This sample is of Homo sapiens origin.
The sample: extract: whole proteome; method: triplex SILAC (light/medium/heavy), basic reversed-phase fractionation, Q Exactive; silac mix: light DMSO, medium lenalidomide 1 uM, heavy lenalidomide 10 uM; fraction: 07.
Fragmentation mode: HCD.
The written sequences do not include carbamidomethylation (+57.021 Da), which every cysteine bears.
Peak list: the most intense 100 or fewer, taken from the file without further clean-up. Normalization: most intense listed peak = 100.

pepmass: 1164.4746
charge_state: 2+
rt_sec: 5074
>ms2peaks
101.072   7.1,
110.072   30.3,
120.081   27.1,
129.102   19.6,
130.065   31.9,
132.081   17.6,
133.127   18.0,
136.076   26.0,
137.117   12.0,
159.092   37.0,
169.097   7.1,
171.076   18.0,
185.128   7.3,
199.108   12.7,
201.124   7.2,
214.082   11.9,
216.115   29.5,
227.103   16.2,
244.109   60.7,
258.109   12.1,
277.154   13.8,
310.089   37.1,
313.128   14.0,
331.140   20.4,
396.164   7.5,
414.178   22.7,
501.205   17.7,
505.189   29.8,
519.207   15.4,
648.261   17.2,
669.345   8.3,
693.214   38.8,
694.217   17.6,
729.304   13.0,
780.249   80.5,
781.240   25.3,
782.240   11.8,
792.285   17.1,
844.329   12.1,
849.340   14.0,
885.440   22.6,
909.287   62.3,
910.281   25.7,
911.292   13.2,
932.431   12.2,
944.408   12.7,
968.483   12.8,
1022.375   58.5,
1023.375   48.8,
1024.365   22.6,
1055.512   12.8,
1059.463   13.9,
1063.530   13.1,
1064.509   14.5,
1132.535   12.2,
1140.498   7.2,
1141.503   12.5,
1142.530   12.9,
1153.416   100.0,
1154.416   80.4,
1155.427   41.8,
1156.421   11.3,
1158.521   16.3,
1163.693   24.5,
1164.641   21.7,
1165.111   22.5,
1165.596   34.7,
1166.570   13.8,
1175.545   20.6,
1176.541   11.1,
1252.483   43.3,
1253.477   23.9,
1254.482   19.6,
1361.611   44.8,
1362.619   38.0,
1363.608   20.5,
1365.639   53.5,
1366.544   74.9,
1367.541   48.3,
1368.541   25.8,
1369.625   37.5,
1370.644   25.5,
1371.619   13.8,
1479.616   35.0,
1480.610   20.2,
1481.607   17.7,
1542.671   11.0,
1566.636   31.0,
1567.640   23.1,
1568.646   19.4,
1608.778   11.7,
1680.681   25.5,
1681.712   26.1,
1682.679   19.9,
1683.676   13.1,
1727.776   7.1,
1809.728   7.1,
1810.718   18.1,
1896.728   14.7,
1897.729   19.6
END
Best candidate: GWSTSENSLNVMLESHMDCM
P(correct): 0.99
Modifications: only the fixed ones
Molecular formula: C94H146N26O35S4
Monoisotopic mass: 2326.9327 Da
Precursor error: +0.8 ppm
Cleavages seen: 14 of 19
Residues the ladder does not order: G1-W2, T4-S5, H16-D18, C19-M20
Fragment matches: 310.089 is y(2) | 693.214 is y(5) | 780.249 is y(6) | 909.287 is y(7) | 1022.375 is y(8) | 1153.416 is y(9) | 1252.483 is y(10) | 1366.544 is y(11) | 1479.616 is y(12) | 1566.636 is y(13) | 1680.681 is y(14) | 1809.728 is y(15) | 244.109 is b(2) | 331.140 is b(3) | 648.261 is b(6) | 849.340 is b(8) | 1175.545 is b(11) | 313.128 is b(3)-H2O | 414.178 is b(4)-H2O | 501.205 is b(5)-H2O | 944.408 is b(9)-H2O | 1158.521 is b(11)-NH3 | 216.115 is a(2) | 201.124 is internal SL | 110.072 is H immonium | 159.092 is W immonium | 694.217 is y(5) M+1 | 1023.375 is y(8) M+1 | 1154.416 is y(9) M+1 | 1155.427 is y(9) M+2 | 1156.421 is y(9) M+3 | 1176.541 is b(11) M+1 | 1253.477 is y(10) M+1 | 1254.482 is y(10) M+2 | 1367.541 is y(11) M+1 | 1368.541 is y(11) M+2 | 1480.610 is y(12) M+1 | 1481.607 is y(12) M+2 | 1567.640 is y(13) M+1 | 1568.646 is y(13) M+2